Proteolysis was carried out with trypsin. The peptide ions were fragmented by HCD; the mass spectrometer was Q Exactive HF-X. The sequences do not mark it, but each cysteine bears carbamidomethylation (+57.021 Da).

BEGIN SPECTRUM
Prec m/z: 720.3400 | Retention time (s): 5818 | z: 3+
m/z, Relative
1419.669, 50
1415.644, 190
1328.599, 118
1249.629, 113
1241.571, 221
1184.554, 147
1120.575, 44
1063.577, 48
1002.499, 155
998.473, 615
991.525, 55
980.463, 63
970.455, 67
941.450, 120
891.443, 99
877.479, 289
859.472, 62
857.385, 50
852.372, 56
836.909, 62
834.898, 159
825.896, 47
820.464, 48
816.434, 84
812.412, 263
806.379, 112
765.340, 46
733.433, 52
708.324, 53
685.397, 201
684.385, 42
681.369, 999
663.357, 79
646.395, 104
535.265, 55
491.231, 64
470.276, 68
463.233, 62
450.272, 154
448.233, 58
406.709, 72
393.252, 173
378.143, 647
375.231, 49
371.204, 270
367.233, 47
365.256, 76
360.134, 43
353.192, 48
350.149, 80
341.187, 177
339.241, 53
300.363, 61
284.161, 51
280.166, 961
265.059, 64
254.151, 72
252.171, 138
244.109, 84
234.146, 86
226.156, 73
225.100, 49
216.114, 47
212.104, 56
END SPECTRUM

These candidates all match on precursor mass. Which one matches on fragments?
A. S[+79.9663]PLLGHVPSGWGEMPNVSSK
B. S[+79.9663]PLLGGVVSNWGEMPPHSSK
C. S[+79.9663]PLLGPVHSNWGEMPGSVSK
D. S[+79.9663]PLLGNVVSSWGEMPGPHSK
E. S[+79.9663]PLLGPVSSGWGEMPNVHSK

E fits best.

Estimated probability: 0.99
What each peak is:
* 212.104 = PN internal
* 216.114 = GW-28 internal
* 225.100 = HS internal
* 234.146 = y(2)
* 244.109 = GW internal
* 254.151 = GPV internal
* 265.059 = b(2)
* 280.166 = b(3)-98
* 284.161 = PVS internal
* 341.187 = y(6)^2
* 350.149 = a(3)
* 353.192 = y(3)-18
* 360.134 = b(3)-18
* 367.233 = LGPV internal
* 371.204 = y(3)
* 378.143 = b(3)
* 393.252 = b(4)-98
* 406.709 = y(7)^2
* 448.233 = PNVH internal
* 450.272 = b(5)-98
* 463.233 = a(4)
* 470.276 = y(4)
* 491.231 = b(4)
* 535.265 = PNVHS internal
* 646.395 = b(7)-98
* 663.357 = y(6)-18
* 681.369 = y(6)
* 708.324 = y(13)^2
* 733.433 = b(8)-98
* 806.379 = y(15)^2
* 812.412 = y(7)
* 820.464 = b(9)-98
* 825.896 = y(16)-18^2
* 834.898 = y(16)^2
* 877.479 = b(10)-98
* 891.443 = y(17)^2
* 941.450 = y(8)
* 980.463 = y(9)-18
* 998.473 = y(9)
* 1063.577 = b(11)-98
* 1120.575 = b(12)-98
* 1184.554 = y(10)
* 1241.571 = y(11)
* 1249.629 = b(13)-98
* 1328.599 = y(12)
* 1415.644 = y(13)